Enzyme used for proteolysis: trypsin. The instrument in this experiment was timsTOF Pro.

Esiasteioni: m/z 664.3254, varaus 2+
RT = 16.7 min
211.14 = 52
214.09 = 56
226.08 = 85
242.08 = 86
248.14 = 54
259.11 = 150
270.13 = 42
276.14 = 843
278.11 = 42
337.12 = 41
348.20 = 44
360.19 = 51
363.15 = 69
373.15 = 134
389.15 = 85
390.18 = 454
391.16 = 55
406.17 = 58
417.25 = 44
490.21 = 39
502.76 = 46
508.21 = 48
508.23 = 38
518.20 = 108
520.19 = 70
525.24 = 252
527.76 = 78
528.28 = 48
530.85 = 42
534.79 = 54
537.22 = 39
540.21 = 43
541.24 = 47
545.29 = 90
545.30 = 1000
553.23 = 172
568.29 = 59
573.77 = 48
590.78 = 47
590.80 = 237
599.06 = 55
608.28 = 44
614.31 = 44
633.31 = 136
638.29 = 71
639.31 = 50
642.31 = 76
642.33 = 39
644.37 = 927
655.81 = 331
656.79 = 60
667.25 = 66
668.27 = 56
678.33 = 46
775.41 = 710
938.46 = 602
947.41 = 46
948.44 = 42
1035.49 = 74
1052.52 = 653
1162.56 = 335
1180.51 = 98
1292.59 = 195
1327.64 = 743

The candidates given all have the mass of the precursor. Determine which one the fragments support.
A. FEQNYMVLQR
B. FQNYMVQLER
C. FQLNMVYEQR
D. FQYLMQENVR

B. The b and y ion matches total 1 for A, 10 for B, 3 for C and 3 for D.

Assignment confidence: 99%
Ions assigned:
ion	m/z
y4	545.30
y5	644.37
b2	276.14
prec	1327.64
y6	775.41
y8	1052.52
y7	938.46
b3	390.18
y9-H2O	1162.56
prec-NH3++	655.81
y9++	590.80
b4	553.23
b2-NH3	259.11
b3-NH3	373.15
y8-NH3	1035.49
b5-NH3	667.25
a2	248.14
y4-NH3	528.28
y3	417.25
internal NY	278.11
internal NYMV	508.23